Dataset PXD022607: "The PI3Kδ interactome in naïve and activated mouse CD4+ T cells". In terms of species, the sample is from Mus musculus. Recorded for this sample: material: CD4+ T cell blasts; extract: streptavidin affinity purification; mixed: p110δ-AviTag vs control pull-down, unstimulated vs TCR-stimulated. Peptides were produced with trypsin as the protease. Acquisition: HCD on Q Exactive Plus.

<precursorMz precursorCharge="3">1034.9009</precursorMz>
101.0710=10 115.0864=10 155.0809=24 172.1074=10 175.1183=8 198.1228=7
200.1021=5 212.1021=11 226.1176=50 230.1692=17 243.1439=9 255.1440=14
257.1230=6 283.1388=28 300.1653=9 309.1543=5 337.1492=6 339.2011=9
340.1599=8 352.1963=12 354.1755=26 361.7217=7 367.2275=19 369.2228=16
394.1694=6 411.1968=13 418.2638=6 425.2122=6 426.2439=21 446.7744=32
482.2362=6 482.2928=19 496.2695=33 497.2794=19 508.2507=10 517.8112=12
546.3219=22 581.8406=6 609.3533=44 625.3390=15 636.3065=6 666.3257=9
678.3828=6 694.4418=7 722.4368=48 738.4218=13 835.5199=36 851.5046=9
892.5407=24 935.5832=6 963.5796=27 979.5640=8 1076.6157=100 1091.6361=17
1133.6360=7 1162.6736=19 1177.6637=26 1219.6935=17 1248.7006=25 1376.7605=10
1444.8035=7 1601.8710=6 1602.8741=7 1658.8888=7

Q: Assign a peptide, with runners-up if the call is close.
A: (+229.16)-HELLLGAAGAGPGAGPQQATPGALLQAGPPR
Probability correct: 99%
Lower-ranked matches: none close

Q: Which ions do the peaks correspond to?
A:
101.0710,Q immonium
155.0809,internal GP
172.1074,internal QA-CO
175.1183,y1
198.1228,internal PQ-CO
200.1021,internal QA
212.1021,internal GPG
226.1176,internal PQ
230.1692,intact tag
255.1440,y2-NH3
257.1230,internal QQ
283.1388,internal GPQ
339.2011,internal PGAL
352.1963,y3-NH3
354.1755,internal PQQ
361.7217,b4++
367.2275,b1
369.2228,y3
411.1968,internal GPQQ
418.2638,b5++
425.2122,internal PQQA
426.2439,y4
446.7744,b6++
482.2928,b7++
496.2695,b2
497.2794,y5
508.2507,internal PGAGPQ
517.8112,b8++
546.3219,b9++
581.8406,b10++
609.3533,b3
625.3390,y6
678.3828,b13-H2O++
694.4418,a4
722.4368,b4
738.4218,y7
835.5199,b5
851.5046,y8
892.5407,b6
935.5832,a7
963.5796,b7
979.5640,y10
1076.6157,y11
1091.6361,b9
1162.6736,b10
1177.6637,y12
1219.6935,b11
1248.7006,y13
1376.7605,y14
1444.8035,b14
1601.8710,y16
1602.8741,y16 isotope
1658.8888,y17